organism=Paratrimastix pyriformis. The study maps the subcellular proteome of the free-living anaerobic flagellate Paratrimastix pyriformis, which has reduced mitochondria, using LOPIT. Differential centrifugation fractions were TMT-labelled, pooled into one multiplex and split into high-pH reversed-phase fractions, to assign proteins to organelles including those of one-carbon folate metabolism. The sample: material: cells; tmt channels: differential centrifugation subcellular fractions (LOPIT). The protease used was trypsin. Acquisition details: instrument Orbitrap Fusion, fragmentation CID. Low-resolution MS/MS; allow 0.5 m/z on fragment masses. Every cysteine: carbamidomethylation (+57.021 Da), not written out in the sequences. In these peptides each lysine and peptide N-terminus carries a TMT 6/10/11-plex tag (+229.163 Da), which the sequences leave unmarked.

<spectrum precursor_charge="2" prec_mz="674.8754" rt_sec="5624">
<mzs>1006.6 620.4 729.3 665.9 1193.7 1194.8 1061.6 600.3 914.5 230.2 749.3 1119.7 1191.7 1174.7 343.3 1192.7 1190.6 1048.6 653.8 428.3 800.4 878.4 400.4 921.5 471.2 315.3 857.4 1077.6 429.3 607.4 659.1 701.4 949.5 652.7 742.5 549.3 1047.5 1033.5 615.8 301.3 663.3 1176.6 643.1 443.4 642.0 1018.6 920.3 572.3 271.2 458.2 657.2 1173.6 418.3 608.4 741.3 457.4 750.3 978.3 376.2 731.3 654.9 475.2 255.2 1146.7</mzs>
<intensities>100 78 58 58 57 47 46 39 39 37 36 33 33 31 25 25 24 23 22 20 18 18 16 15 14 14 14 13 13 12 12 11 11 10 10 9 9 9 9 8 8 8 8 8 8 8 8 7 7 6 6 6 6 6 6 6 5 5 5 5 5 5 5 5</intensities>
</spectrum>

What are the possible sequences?
LGAEEAGGFLR
Probability correct: 99%

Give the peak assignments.
549.3: y5, 620.4: y6 +A, 749.3: y7 +E, 878.4: y8 +E, 949.5: y9 +A, 1006.6: y10 +G, 343.3: b1 +L, 400.4: b2 +G, 471.2: b3 +A, 600.3: b4 +E, 729.3: b5 +E, 800.4: b6 +A, 857.4: b7 +G, 914.5: b8 +G, 1061.6: b9 +F, 1174.7: b10 +L, 271.2: y2-NH3, 418.3: y3-NH3, 731.3: y7-H2O, 315.3: a1, 443.4: a3, 572.3: a4, 701.4: a5, 1033.5: a9, 1146.7: a10, 665.9: precursor-H2O++, 750.3: y7 M+1

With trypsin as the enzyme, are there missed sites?
Count: 0.

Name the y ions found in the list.
y5, y6, y7, y8, y9 and y10.